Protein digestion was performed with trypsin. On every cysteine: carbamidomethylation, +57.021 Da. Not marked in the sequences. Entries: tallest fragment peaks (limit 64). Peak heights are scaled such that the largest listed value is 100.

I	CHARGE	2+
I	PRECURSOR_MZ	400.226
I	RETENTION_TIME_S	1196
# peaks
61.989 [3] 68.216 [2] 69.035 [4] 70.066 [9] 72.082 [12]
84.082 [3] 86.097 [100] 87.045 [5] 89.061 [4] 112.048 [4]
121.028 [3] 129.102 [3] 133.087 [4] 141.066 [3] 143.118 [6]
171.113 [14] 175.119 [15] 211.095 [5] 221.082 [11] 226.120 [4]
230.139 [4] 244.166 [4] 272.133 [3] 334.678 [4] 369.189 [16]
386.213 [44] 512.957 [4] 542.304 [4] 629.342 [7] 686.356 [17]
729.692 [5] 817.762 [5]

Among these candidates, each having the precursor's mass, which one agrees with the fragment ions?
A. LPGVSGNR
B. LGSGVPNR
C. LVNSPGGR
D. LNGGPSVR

B, LGSGVPNR. Count the b and y ions that match: 2 for A, 6 for B, 3 for C and 2 for D.

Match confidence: almost certain
What each peak is:
y(1) +R: 175.119
y(3) +PN: 386.213
y(5) +GV: 542.304
y(6) +S: 629.342
y(7) +G: 686.356
b(2) +LG: 171.113
y(2)-NH3: 272.133
y(3)-NH3: 369.189
y(7)-H2O 2+: 334.678
a(2): 143.118
immonium P: 70.066
immonium V: 72.082
immonium L/I: 86.097